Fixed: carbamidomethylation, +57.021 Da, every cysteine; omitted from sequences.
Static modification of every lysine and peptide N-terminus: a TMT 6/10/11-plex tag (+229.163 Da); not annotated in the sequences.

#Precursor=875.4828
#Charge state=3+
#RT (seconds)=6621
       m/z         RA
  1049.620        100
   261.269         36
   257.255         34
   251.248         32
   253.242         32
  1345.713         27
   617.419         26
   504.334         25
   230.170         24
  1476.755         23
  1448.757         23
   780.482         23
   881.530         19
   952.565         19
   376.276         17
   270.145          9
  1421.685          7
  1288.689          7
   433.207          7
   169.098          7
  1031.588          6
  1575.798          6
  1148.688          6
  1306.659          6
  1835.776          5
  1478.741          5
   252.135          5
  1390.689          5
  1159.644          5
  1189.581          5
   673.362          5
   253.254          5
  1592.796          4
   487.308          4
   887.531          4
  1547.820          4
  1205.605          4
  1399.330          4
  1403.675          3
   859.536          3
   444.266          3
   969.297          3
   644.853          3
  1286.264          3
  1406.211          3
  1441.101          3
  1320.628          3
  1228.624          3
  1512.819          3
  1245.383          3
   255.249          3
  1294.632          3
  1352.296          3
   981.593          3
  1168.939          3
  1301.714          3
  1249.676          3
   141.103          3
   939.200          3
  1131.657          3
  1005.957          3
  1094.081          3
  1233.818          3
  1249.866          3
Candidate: GKNESGQEGMVPATYLQK
Certainty: almost certain
Mods: only the fixed ones | Chemical formula: C106[13C]12H193N26[15N]3O35S | Calculated mass: 2623.4248 Da | Mass error: +0.7 ppm | Bonds covered: 13 of 17 | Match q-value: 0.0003 | Taxon: Mytilus galloprovincialis | Measured neutral mass: 2623.427 Da | Residues whose order the peaks leave open: G1-E4, S5-G6
Labelled peaks: 376.276 = y1, 504.334 = y2, 617.419 = y3, 780.482 = y4, 881.530 = y5, 952.565 = y6, 1049.620 = y7, 1148.688 = y8, 887.531 = b4, 444.266 = b4^2, 1031.588 = b6, 1159.644 = b7, 1288.689 = b8, 644.853 = b8^2, 1345.713 = b9, 673.362 = b9^2, 1476.755 = b10, 487.308 = y2-NH3, 1131.657 = y8-NH3, 1448.757 = y11-NH3, 859.536 = a4, 141.103 = internal PA-CO, 169.098 = internal PA, 252.135 = internal PAT-H2O, 270.145 = internal PAT, 433.207 = internal PATY, 230.170 = whole tag

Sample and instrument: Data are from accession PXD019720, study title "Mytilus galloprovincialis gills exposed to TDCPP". Source organism: Mytilus galloprovincialis. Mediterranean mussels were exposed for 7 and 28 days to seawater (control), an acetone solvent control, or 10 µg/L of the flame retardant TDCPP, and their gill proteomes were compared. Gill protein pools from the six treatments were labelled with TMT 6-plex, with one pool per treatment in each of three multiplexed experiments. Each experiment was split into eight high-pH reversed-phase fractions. Experimental condition: run type: fraction series; material: gills; mixed conditions: control, solvent control (acetone) and TDCPP 10 µg/L at 7 and 28 days; extract: high pH reversed-phase peptide fraction; fraction: fraction 5. Enzyme: trypsin. Instrument = LTQ Orbitrap Elite.